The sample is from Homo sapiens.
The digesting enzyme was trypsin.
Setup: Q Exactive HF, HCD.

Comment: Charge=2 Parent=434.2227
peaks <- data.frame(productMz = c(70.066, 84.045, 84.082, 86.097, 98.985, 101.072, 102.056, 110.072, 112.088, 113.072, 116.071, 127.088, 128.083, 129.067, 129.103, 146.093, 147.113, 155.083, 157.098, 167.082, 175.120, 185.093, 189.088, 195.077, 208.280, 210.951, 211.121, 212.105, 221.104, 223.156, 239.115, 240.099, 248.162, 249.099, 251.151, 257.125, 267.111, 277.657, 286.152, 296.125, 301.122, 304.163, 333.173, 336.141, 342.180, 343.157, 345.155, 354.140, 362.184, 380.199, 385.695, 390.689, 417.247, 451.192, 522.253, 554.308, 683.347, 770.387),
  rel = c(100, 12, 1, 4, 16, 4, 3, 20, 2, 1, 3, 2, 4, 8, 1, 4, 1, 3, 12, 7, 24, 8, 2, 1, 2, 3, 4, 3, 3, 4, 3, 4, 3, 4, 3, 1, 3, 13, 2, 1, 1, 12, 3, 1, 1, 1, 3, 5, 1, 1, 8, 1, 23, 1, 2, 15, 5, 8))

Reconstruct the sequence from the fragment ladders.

Precursor at m/z 434.2227 and 2+, hence neutral mass 866.431 Da.

The y series goes from the C-terminus, and its starting value is water plus a proton (19.018):
y1 175.120: +156.102 = R
y2 304.163: +129.043 = E
y3 417.247: +113.084 = L/I
y4 554.308: +137.061 = H
y5 683.347: +129.039 = E
y6 770.387: +87.040 = S
MH+ minus the last y ion: 97.05 = P

b series, read from the N-terminus, beginning at a proton (1.007):
b2 185.093: +184.086 = a gap, perhaps P + S
b4 451.192: +266.099 = a gap, perhaps E + H
How far from the last b ion to MH+ minus water? 398.24 = residues left unassigned

It matches PSEHIER, which is 866.425 Da by calculation. Telling L from I takes more than these masses.

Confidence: 0.90
Peak identities: 70.066 (immonium P), 84.045 (immonium E-H2O), 86.097 (immonium L/I), 102.056 (immonium E), 110.072 (immonium H), 112.088 (immonium R-NH3), 157.098 (a2+), 167.082 (b2-H2O+), 175.120 (y1+), 185.093 (b2+), 223.156 (int(HI-CO)), 239.115 (int(EH-CO)), 249.099 (int(EH-H2O)), 251.151 (int(HI)), 267.111 (int(EH)), 277.657 (y4++), 286.152 (y2-H2O+), 296.125 (b3-H2O+), 304.163 (y2+), 333.173 (y5-H2O++), 342.180 (y5++), 354.140 (int(SEH)), 385.695 (y6++), 417.247 (y3+), 451.192 (b4+), 554.308 (y4+), 683.347 (y5+), 770.387 (y6+)